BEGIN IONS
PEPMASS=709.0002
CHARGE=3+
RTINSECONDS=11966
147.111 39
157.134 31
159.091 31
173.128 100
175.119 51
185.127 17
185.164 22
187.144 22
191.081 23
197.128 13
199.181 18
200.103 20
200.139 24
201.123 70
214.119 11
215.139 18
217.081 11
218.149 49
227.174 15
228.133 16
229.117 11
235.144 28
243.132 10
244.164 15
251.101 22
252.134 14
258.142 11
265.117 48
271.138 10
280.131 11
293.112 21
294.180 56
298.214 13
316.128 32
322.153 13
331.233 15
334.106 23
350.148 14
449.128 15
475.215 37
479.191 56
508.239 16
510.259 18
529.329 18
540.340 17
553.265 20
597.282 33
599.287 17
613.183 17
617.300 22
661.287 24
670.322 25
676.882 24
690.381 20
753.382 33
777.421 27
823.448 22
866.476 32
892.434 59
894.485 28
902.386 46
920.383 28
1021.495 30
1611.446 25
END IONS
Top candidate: SLYWEYVYEDSMDLIAK
Conf.: 99%
Modifications: none | Calculated monoisotopic mass: 2123.9762 Da | Mass error: +1.2 ppm | Source protein: Citrate synthase (A0A3Q0KVH9) | Location: 193-209 | Neutral mass: 2123.979 Da
Marked peaks:
y1 147.111
immonium W 159.091
a2 173.128
y2-H2O 200.139
b2 201.123
y2 218.149
int. LIA 298.214
y3 331.233
int. DSM 334.106
int. YWE 479.191
b5-H2O 661.287
y6 690.381
y7 777.421
y8 892.434
y9 1021.495

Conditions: Sample from Schistosoma mansoni. Conditions of this sample: material: male head; time: adult, 45 days after mouse infection; sex: male. Proteins were digested with trypsin.